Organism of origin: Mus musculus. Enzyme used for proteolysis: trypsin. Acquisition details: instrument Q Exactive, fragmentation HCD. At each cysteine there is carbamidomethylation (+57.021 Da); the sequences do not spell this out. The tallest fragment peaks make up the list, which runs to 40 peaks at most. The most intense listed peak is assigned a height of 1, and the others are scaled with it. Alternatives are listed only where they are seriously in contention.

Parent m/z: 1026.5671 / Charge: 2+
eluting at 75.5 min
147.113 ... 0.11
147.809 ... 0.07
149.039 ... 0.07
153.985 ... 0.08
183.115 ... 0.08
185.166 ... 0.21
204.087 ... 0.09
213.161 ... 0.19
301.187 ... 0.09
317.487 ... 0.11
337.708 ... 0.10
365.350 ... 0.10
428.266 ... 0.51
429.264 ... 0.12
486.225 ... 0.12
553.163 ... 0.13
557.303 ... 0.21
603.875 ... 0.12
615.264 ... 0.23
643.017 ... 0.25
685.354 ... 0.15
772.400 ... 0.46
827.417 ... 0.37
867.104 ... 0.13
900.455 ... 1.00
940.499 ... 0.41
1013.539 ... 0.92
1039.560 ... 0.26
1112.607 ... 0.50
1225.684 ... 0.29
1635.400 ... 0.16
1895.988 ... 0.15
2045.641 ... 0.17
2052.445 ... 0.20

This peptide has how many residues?
The peptide has 19 residues.

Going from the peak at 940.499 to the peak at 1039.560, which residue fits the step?
The separation is 99.061, consistent with valine (V) at residue mass 99.068.

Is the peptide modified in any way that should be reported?
The answer is no.

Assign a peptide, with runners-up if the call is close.
1) VIIEDEQLVLGASQEPVGR: 99%

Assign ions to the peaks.
428.266 (y4), 557.303 (y5), 685.354 (y6), 772.400 (y7), 900.455 (y9), 1013.539 (y10), 1112.607 (y11), 1225.684 (y12), 213.161 (b2), 827.417 (b7), 940.499 (b8), 1039.560 (b9), 185.166 (a2)

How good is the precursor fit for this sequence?
m/z (calc) = 1026.5522; error = +14.5 ppm.

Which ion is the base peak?
At m/z 900.455 the ion is y9, which denotes the last 9 residues (GASQEPVGR), charge 1+.

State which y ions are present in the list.
y4, y5, y6, y7, y9, y10, y11 and y12.

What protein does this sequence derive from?
Twinfilin-2 (Twf2, Q9Z0P5), residues 30 to 48.